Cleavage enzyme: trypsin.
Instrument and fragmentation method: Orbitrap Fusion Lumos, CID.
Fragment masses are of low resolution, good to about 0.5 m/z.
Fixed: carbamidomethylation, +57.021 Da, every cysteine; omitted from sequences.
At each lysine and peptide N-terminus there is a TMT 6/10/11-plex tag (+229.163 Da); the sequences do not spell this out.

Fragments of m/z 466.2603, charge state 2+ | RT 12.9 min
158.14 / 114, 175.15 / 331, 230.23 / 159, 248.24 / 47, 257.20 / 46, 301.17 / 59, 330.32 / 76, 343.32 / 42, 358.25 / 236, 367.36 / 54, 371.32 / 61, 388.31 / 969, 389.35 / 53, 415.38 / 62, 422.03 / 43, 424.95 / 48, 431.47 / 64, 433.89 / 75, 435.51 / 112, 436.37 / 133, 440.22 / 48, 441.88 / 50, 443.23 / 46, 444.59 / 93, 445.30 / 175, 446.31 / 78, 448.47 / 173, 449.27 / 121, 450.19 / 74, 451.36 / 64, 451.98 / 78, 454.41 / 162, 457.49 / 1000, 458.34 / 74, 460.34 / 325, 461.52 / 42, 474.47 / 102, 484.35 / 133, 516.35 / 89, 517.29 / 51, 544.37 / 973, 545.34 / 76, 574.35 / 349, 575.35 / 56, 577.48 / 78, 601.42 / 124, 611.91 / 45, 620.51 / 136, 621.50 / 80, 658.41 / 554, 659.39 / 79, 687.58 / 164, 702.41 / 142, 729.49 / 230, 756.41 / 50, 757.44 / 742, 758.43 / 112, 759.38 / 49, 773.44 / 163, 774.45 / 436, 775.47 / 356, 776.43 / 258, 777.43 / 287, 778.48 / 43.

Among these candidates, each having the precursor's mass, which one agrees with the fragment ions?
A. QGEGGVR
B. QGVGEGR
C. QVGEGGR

Option A. b and y ions matched: 10 for A, 6 for B and 5 for C.

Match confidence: 0.98
Labelled peaks:
175.15,y(1)+
388.31,y(4)+
574.35,y(6)+
358.25,b(1)+
415.38,b(2)+
544.37,b(3)+
601.42,b(4)+
658.41,b(5)+
757.44,b(6)+
158.14,y(1)-NH3+
257.20,y(2)-NH3+
371.32,y(4)-NH3+
330.32,a(1)+
516.35,a(3)+
729.49,a(6)+
457.49,parent-H2O++
389.35,y(4)+ 13C
545.34,b(3)+ 13C
575.35,y(6)+ 13C
659.39,b(5)+ 13C
758.43,b(6)+ 13C